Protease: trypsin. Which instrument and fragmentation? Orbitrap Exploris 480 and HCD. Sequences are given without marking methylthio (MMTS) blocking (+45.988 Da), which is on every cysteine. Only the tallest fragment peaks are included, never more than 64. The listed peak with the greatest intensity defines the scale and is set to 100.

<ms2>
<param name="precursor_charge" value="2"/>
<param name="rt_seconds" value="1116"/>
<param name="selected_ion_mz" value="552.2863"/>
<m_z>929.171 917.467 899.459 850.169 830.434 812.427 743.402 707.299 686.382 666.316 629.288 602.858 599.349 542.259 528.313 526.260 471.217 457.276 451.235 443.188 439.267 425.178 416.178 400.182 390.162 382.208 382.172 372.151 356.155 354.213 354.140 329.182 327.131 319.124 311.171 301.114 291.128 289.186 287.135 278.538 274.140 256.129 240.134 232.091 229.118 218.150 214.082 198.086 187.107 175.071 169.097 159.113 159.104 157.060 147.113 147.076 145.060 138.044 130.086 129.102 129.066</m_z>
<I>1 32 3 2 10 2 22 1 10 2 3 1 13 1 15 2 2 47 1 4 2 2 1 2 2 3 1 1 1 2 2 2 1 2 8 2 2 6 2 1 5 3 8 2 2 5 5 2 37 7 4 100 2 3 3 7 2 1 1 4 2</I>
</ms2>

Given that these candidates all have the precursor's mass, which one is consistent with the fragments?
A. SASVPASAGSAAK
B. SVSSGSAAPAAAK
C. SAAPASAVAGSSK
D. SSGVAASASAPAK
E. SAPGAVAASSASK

The peptide is SVSSGSAAPAAAK (B).

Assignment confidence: 0.99
Interpreted peaks: a2 = 159.113, y5 = 457.276, b2 = 187.107, y11 = 917.467, y9 = 743.402, y6 = 528.313, y7 = 599.349, y10 = 830.434, y8 = 686.382, internal AAPA = 311.171, internal AAP = 240.134, internal SS = 175.071, internal SS-CO = 147.076, y3 = 289.186, y2 = 218.150, internal SSG-H2O = 214.082, b3 = 274.140, b2-H2O = 169.097, y1-H2O = 129.102, y11-H2O = 899.459, b3-H2O = 256.129, y1 = 147.113, b8-H2O = 629.288, internal SS-H2O = 157.060, internal SSG = 232.091, b5-H2O = 400.182, y10-H2O = 812.427, internal GSAA = 287.135, internal SG = 145.060, internal SSGS = 319.124, y1-NH3 = 130.086